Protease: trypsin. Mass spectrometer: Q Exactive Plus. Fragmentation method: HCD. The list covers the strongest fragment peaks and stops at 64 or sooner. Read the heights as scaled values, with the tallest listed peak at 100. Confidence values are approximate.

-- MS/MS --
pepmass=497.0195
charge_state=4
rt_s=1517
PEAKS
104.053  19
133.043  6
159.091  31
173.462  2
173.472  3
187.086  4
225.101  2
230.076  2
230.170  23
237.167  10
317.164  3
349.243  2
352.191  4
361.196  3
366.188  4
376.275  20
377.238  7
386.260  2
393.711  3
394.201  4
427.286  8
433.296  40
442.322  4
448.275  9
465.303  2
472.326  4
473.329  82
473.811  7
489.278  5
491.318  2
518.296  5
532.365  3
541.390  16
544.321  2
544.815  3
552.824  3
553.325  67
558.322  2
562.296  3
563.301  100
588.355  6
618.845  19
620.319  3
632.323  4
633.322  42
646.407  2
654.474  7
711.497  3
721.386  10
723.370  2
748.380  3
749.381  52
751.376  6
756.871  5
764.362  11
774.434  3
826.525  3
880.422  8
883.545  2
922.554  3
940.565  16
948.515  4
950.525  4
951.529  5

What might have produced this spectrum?
  (tmt)-FADWMC(cam)K(tmt)DPK(tmt) | 99%

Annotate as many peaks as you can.
m/z 104.053: immonium M
m/z 133.043: immonium C(cam)
m/z 159.091: immonium W
m/z 230.170: whole tag
m/z 237.167: y2^2
m/z 349.243: a1
m/z 376.275: y1
m/z 377.238: b1
m/z 448.275: b2
m/z 473.329: y2
m/z 518.296: int C(cam)K(tmt)
m/z 544.321: y5-18^2
m/z 544.815: y5-17^2
m/z 553.325: y5^2
m/z 563.301: b3
m/z 588.355: y3
m/z 618.845: y6^2
m/z 633.322: int C(cam)K(tmt)D
m/z 721.386: a4
m/z 749.381: b4
m/z 756.871: b8^2
m/z 764.362: int MC(cam)K(tmt)D
m/z 880.422: b5

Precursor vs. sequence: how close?
Error in ppm: -1.5 (calculated m/z 497.0203).

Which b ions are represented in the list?
b1, b2, b3, b4, b5 and b8.

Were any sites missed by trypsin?
Number missed: 1, directly after K7.

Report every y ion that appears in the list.
y1, y2, y3, y5 and y6.